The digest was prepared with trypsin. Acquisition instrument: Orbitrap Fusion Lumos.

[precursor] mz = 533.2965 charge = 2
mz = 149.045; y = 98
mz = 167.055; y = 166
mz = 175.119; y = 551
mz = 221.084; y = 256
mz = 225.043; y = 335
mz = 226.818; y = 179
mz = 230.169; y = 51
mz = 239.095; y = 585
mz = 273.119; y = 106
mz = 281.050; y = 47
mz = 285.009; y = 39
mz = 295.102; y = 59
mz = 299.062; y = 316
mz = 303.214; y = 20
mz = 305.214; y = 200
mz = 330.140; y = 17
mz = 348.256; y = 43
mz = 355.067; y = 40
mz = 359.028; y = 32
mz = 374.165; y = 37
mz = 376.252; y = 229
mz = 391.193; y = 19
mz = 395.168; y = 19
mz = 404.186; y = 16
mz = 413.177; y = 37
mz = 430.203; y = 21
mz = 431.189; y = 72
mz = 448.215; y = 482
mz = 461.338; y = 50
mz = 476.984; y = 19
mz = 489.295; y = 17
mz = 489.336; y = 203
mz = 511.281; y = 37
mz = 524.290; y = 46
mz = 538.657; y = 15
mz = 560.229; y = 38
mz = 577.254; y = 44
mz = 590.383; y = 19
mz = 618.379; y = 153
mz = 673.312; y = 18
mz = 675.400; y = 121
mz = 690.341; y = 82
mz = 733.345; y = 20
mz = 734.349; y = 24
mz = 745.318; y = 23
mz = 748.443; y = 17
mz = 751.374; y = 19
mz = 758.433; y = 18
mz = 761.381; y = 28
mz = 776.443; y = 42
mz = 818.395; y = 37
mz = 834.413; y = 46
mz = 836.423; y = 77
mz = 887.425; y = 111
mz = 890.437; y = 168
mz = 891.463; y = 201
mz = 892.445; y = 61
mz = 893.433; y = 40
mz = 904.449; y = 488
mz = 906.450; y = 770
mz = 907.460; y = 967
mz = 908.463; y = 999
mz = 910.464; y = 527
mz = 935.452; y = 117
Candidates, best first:
1. (+304.21)-AIEGTDR	near certain
Modified residues: a TMTpro tag on the N-terminus
Formula: C38[13C]7H77N11[15N]2O16
Calculated mass: 1064.5787 Da
Precursor error: -0.2 ppm
Explained intensity: 27%
Backbone bonds with an ion: 6 of 6
Order taken from the database: none
Assignments: 175.119 = y1, 448.215 = y4, 376.252 = b1, 489.336 = b2, 305.214 = intact tag, 618.379 = b3, 675.400 = b4, 273.119 = y2-NH3, 690.341 = y6, 431.189 = y4-NH3, 461.338 = a2, 524.290 = precursor-H2O²⁺, 577.254 = y5, 348.256 = a1, 776.443 = b5, 560.229 = y5-NH3, 374.165 = y3-NH3, 430.203 = y4-H2O, 391.193 = y3, 590.383 = a3, 758.433 = b5-H2O, 673.312 = y6-NH3